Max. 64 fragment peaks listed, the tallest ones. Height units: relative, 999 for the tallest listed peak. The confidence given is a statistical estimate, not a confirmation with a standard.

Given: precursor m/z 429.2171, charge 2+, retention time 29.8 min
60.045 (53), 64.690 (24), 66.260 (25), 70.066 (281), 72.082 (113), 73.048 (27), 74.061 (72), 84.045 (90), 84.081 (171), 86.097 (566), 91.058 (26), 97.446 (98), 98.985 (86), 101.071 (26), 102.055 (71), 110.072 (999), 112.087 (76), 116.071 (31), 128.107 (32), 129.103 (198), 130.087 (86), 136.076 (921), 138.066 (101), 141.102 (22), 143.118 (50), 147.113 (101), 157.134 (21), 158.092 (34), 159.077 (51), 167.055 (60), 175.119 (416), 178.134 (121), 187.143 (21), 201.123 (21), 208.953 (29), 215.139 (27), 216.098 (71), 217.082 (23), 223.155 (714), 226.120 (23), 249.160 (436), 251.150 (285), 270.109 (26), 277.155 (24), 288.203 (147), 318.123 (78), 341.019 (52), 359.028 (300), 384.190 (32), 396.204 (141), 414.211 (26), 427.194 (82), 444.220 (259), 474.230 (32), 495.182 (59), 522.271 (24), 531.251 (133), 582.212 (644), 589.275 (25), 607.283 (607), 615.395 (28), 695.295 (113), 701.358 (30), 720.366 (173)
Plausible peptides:
1. HIYPGDR (highly likely, 95%)
Monoisotopic mass: 856.4192 Da | Mass error: +0.6 ppm | Backbone bonds with an ion: 4 of 6 | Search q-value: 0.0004
Assignments: 70.066 [imm. P] | 86.097 [imm. L/I] | 110.072 [imm. H] | 112.087 [imm. R-NH3] | 136.076 [imm. Y] | 158.092 [y1-NH3] | 175.119 [y1] | 223.155 [a2] | 249.160 [int. IY-CO] | 251.150 [b2] | 270.109 [int. PGD] | 277.155 [int. IY] | 396.204 [b3-H2O] | 414.211 [b3] | 427.194 [y4-NH3] | 444.220 [y4] | 589.275 [y5-H2O] | 607.283 [y5] | 720.366 [y6]

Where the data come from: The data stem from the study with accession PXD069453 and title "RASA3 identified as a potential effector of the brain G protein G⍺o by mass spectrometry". Sampled organism(s): Mus musculus. Recorded for this sample: material: whole brain lysate immunoprecipitate; treatment: anti-Gαo IP, GDP; dose: 100 µM nucleotide; extract: gel plug in-gel tryptic digest. Enzymatic digestion was performed using trypsin. The instrument in this experiment was Q Exactive Plus; ions were fragmented by HCD.